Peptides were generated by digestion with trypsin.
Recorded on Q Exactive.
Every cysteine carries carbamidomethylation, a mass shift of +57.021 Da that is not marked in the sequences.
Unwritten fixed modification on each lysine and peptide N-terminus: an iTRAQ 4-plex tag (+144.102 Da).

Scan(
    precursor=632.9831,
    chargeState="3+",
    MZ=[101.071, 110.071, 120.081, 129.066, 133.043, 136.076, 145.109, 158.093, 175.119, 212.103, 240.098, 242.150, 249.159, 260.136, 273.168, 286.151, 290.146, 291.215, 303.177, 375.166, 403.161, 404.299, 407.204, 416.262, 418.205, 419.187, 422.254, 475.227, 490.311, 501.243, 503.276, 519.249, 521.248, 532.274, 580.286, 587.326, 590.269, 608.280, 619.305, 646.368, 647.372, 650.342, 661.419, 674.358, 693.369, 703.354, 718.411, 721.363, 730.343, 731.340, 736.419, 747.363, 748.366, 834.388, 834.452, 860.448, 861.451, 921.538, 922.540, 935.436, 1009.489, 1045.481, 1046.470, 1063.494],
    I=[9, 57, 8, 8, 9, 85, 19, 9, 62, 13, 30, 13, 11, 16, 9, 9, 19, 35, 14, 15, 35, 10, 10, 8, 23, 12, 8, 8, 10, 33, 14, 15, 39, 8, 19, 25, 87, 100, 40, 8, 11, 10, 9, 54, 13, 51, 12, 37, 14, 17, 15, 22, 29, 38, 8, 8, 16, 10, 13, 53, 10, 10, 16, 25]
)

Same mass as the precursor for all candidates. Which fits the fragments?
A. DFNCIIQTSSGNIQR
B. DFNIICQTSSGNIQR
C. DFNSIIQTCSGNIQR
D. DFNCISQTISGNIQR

C
Series b and y, matched ions: 8 for A, 8 for B, 14 for C and 8 for D.

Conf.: 0.99
Ions assigned:
101.071  immonium Q
120.081  immonium F
133.043  immonium C(cam)
145.109  tag ion
158.093  y1-NH3
175.119  y1
242.150  int. IQ
260.136  b1
286.151  y2-NH3
303.177  y2
407.204  b2
416.262  y3
521.248  b3
580.286  a4
587.326  y5
590.269  b4-H2O
608.280  b4
674.358  y6
693.369  a5
703.354  b5-H2O
721.363  b5
834.388  y7
834.452  b6
935.436  y8
1045.481  y9-H2O
1046.470  y9-NH3
1063.494  y9